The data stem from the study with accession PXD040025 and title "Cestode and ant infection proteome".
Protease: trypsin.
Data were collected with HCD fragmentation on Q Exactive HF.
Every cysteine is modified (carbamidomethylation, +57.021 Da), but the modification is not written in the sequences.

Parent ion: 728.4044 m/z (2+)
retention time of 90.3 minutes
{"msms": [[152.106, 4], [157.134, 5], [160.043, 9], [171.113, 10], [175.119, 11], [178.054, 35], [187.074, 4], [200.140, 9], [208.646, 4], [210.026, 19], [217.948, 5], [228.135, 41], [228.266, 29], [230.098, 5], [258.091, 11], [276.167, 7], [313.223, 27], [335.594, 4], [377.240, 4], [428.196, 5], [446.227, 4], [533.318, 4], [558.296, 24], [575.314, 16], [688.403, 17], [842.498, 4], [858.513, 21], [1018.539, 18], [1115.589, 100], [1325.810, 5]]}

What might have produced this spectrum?
LGGIPCGIIAVETR, probability 99%

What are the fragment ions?
| m/z | ion |
|---|---|
| 171.113 | b2 |
| 175.119 | y1 |
| 200.140 | a3 |
| 228.135 | b3 |
| 230.098 | internal-PC-CO |
| 258.091 | internal-PC |
| 276.167 | y2 |
| 428.196 | internal-GIPC |
| 558.296 | y10++ |
| 575.314 | y5 |
| 688.403 | y6 |
| 858.513 | y8 |
| 1018.539 | y9 |
| 1115.589 | y10 |

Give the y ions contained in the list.
y1, y2, y5, y6, y8, y9 and y10.

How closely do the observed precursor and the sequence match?
The expected m/z is 728.4030, making the error +1.9 ppm.

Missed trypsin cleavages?
No, none.